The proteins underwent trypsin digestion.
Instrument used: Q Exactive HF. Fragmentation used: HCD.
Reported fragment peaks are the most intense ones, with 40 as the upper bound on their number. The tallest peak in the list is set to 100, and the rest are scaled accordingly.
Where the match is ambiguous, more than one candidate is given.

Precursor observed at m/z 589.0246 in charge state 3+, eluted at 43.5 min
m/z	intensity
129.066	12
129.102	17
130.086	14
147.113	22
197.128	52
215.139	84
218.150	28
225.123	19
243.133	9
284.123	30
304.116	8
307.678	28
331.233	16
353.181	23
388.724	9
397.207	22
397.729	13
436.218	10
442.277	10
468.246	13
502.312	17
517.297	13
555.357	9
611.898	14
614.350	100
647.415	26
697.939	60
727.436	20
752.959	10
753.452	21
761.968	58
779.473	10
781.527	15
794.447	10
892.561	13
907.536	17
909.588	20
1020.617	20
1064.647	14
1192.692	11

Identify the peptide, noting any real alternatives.
EIQTAIRLLLPGELAK
Confidence in the match: firm, 99%
Other candidates: n/a

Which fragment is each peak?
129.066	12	?
129.102	17	y1-H2O
130.086	14	y1-NH3
147.113	22	y1
197.128	52	?
215.139	84	a2
218.150	28	y2
225.123	19	b2-H2O
243.133	9	b2
284.123	30	PGE internal
304.116	8	?
307.678	28	y6++
331.233	16	y3
353.181	23	b3-H2O
388.724	9	?
397.207	22	LPGE internal
397.729	13	b7-H2O++
436.218	10	?
442.277	10	TAIR internal
468.246	13	PGELA internal
502.312	17	?
517.297	13	y5
555.357	9	y10++
611.898	14	y11++
614.350	100	y6
647.415	26	y12++
697.939	60	y13++
727.436	20	y7
752.959	10	y14-H2O++
753.452	21	y14-NH3++
761.968	58	y14++
779.473	10	?
781.527	15	?
794.447	10	b7-H2O
892.561	13	?
907.536	17	b8-H2O
909.588	20	?
1020.617	20	b9-H2O
1064.647	14	?
1192.692	11	?

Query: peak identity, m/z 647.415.
The ion y12++ gives the peak at m/z 647.415; it corresponds to the last 12 residues (AIRLLLPGELAK), charge 2+.